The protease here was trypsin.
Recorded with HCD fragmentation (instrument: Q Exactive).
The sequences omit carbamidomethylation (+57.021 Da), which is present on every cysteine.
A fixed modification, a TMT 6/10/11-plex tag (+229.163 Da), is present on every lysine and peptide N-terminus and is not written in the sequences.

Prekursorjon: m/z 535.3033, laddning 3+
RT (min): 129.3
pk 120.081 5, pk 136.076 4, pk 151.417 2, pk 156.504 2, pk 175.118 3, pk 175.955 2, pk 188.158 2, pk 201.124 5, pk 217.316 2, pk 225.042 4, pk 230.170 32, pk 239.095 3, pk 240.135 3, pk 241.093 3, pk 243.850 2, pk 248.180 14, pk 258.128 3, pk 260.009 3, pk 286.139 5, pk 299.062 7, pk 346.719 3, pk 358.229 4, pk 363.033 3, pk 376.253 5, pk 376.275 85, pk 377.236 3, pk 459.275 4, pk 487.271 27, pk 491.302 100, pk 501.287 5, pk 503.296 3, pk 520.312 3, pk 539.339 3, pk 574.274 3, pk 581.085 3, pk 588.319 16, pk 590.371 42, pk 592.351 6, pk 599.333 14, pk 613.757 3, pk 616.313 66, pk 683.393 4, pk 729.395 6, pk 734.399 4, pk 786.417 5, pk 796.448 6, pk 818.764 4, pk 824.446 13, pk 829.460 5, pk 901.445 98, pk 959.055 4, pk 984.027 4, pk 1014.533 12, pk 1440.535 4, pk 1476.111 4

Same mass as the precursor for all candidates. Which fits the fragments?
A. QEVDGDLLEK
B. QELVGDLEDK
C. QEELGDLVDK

The peptide is QEELGDLVDK (C). The counts of b and y ions that match are 3 for A, 4 for B and 10 for C.

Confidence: 99%
What each peak is: intact tag 230.170; int LGD 286.139; b1 358.229; y1 376.275; a2 459.275; b2 487.271; y2 491.302; a3 588.319; y3 590.371; b3 616.313; b4 729.395; b5 786.417; b6 901.445; b7 1014.533